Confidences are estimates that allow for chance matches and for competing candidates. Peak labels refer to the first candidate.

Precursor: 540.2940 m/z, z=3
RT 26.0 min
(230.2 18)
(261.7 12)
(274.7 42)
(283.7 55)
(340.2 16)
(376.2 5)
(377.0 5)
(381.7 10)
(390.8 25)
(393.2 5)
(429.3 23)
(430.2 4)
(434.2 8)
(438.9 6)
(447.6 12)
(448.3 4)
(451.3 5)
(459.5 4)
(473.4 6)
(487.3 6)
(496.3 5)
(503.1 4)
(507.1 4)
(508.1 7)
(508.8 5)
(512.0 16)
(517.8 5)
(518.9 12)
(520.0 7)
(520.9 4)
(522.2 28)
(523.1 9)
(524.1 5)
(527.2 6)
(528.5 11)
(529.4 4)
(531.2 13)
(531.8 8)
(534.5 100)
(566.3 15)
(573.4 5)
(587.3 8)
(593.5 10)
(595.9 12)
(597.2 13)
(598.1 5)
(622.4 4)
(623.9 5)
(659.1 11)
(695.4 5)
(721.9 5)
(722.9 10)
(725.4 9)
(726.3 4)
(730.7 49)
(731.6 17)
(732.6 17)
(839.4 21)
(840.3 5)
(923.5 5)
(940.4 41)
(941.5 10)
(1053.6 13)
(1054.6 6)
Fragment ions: 434.2 y3; 597.2 y4; 725.4 y5; 839.4 y6; 940.4 y7; 1053.6 y8; 527.2 y8^2; 595.9 y9^2; 429.3 b2; 566.3 b3; 283.7 b3^2; 340.2 b4^2; 390.8 b5^2; 447.6 b6^2; 512.0 b7^2; 593.5 b8^2; 659.1 b9^2; 722.9 b10^2; 381.7 b5-H2O^2; 534.5 parent-H2O^3; 430.2 b2+i; 598.1 y4+i; 726.3 y5+i; 840.3 y6+i; 941.5 y7+i; 1054.6 y8+i
Peptide call: K[TMT6plex]AHLTNQYMQR
Est. probability: 0.55
Also possible: [TMT6plex]-KAHLTNQYMQR (0.40)
Too few site-determining ions to place the modification firmly.
From protein: Polyadenylate-binding protein 4 (PABPC4, Q13310) | Organism: Homo sapiens | Neutral mass: 1617.860 Da

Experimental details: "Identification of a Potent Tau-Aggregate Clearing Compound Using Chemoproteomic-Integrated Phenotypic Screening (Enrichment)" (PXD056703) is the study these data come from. This one is from Homo sapiens. Digest: trypsin. Spectra from Orbitrap Fusion Lumos, fragmentation method CID. Expect fragment mass errors of up to 0.5 m/z.